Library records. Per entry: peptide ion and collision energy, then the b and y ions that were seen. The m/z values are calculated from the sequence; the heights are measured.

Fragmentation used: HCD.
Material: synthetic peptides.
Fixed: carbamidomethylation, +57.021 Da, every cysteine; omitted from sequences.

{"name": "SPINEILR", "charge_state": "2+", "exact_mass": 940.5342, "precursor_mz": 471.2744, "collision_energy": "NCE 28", "mz": [175.119,185.092,288.203,298.176,379.232,401.287,412.219,427.758,530.330,541.262,644.373,654.346,757.457,767.430,854.509], "intensity": [8,30,7,10,4,12,4,80,19,5,100,2,59,3,5], "label": ["y1","b2","y2","b3","y6++","y3","b4","y7++","y4","b5","y5","b6","y6","b7","y7"]}

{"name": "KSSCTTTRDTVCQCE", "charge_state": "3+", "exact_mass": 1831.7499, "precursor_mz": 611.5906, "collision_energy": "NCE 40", "mz": [148.060,216.134,303.166,308.091,436.150,461.724,463.197,519.238,564.245,569.761,596.180,619.296,665.292,699.311,763.340,766.340,922.441,1037.468,1138.516,1237.584], "intensity": [74,16,5,100,4,3,3,29,3,70,3,62,1,25,11,2,2,5,5,2], "label": ["y1","b2","b3","y2","y3","b8++","b4","b9++","b5","b10++","y4","b11++","b6","b12++","b13++","b7","b8","b9","b10","b11"]}

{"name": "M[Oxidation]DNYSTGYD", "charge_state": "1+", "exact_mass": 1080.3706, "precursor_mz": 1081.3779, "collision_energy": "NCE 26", "mz": [263.070,297.108,354.130,377.113,455.177,540.176,542.209,627.208,705.273,728.256,785.277,819.316,948.340], "intensity": [41,4,3,58,9,100,9,20,11,7,11,3,11], "label": ["b2","y2","y3","b3","y4","b4","y5","b5","y6","b6","b7","y7","b8"]}

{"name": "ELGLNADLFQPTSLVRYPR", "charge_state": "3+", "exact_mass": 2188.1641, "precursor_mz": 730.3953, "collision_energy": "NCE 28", "mz": [175.119,243.134,300.155,544.814,608.844,682.378,738.920,796.433,831.952,888.973,945.515,974.026], "intensity": [9,11,14,26,17,40,43,57,60,100,11,66], "label": ["y1","b2","b3","y9++","y10++","y11++","y12++","y13++","y14++","y15++","y16++","y17++"]}